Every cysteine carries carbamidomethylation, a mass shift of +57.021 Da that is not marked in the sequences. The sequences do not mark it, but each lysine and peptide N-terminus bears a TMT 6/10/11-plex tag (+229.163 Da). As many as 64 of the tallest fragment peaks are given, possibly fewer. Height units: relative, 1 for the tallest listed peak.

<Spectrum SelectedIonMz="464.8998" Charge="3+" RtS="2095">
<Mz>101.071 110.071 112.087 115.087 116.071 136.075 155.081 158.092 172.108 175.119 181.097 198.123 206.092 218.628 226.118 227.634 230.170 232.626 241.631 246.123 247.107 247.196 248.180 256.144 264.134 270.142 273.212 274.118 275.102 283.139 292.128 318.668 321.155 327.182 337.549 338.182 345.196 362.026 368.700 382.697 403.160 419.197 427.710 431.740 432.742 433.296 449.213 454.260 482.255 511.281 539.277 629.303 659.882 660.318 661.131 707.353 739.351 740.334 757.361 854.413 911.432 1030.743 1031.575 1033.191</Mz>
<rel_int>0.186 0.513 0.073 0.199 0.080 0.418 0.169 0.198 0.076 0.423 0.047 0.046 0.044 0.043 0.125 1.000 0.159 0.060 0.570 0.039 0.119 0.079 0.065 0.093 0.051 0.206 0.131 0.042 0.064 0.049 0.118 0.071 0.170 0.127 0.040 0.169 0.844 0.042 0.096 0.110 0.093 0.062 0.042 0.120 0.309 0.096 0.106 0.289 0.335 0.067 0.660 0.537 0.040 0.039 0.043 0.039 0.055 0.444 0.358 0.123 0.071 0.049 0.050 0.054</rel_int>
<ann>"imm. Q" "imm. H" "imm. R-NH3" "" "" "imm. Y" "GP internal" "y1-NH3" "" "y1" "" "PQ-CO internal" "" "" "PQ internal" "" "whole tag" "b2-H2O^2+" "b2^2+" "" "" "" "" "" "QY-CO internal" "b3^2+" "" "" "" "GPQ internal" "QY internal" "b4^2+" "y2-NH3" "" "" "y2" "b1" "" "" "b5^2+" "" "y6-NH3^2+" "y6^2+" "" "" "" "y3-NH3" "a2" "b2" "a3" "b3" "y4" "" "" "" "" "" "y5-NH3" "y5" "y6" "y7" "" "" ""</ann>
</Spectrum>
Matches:
1. DHGPQYQYR - confident
PTMs: only the fixed ones
Theoretical neutral mass: 1391.6785 Da
Bond coverage: 7 of 8
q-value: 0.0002
Taxon: Mus musculus
Measured neutral mass: 1391.678 Da
Residues whose order the peaks leave open: Y6-Q7

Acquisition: Sample origin: Mus musculus. Conditions of this sample: material: primary lung fibroblasts; tmt channels: control, hypoosmotic, hyperosmotic, low temperature, high temperature (duplicates) mixed in one run. Protein digestion was performed with trypsin. The mass spectrometer used was Q Exactive, with HCD as the fragmentation method.